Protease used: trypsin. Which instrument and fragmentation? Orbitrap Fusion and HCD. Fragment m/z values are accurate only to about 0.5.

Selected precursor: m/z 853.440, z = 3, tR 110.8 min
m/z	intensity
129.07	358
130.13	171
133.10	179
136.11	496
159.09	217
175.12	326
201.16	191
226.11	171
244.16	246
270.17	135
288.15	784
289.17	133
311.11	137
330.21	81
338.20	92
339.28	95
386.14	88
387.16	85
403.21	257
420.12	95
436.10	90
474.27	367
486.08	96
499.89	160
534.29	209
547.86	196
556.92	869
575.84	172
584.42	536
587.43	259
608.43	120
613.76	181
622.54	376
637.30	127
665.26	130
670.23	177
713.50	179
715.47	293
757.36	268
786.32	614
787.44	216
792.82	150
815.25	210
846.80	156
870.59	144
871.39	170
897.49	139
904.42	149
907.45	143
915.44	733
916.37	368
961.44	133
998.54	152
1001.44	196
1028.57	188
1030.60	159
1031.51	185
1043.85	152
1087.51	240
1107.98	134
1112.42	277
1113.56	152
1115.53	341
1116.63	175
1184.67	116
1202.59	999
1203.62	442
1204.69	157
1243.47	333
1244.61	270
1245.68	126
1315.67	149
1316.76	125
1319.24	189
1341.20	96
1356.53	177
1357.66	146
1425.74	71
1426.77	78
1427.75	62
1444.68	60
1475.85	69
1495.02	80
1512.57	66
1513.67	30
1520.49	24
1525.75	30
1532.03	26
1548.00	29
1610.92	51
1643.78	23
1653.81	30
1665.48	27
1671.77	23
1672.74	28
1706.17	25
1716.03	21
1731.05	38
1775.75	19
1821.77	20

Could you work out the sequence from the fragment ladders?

The neutral mass of the precursor (m/z 853.440, 3+) is 2557.298 Da.

y-ion series, C-terminus onward, starting at 19.018 (water plus a proton):
y1 175.12: +156.10 = R
y2 288.15: +113.03 = L/I
y3 403.21: +115.06 = D
y4 474.27: +71.06 = A
y5 587.43: +113.16 = L/I
y6 715.47: +128.04 = K/Q
y7 786.32: +70.85 = A
y8 915.44: +129.12 = E
y9 1028.57: +113.13 = L/I
y10 1115.53: +86.96 = S
y11 1202.59: +87.06 = S
y12 1315.67: +113.08 = L/I
Gap from the last y ion to MH+: 1242.64 = a gap (residues unknown)

b ions in order from the N-terminus, measured from a proton (1.007):
b 420.12: +419.11 = a gap (residues unknown)
b 757.36: +337.24 = a gap (residues unknown)
b 998.54: +241.18 = a gap that may be K/Q + L/I (this step gives no order)
b 1112.42: +113.88 = N
b 1243.47: +131.05 = M
b 1356.53: +113.06 = L/I
b 1643.78: +287.25 = a gap that may be M + R, or T + W (this step gives no order)

Partial sequence: <gap 419.11><gap 337.24><gap 241.18>NMLSSLEA(K/Q)LADLR. Each L may be isoleucine.

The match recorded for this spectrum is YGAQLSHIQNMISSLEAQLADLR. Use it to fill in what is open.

YGAQ weighs 419.180, for the gap of 419.11.
LSH weighs 337.175, for the gap of 337.24.
IQ weighs 241.143, for the gap of 241.18.
Its calculated mass is 2557.296 Da, and the precursor gives 2557.298.

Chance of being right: 0.99
Marked peaks:
ion	m/z
imm(Y)	136.11
y1	175.12
y2-H2O	270.17
y2	288.15
y3-NH3	386.14
y3	403.21
b4	420.12
y4	474.27
b9(2+)	499.89
b10(2+)	556.92
y5	587.43
b11-NH3(2+) or b11-H2O(2+)	613.76
b11(2+)	622.54
b13-H2O(2+)	713.50
y6	715.47
b7	757.36
y7	786.32
y7+i	787.44
y8-H2O	897.49
y8	915.44
y8+i	916.37
b9	998.54
y9	1028.57
b10	1112.42
b10+i	1113.56
y10	1115.53
y10+i	1116.63
y11	1202.59
y11+i	1203.62
b11	1243.47
b11+i	1244.61
y12	1315.67
y12+i	1316.76
b12	1356.53
b12+i	1357.66
b13-H2O	1425.74
b15	1643.78
y15-NH3	1671.77
y15-NH3+i	1672.74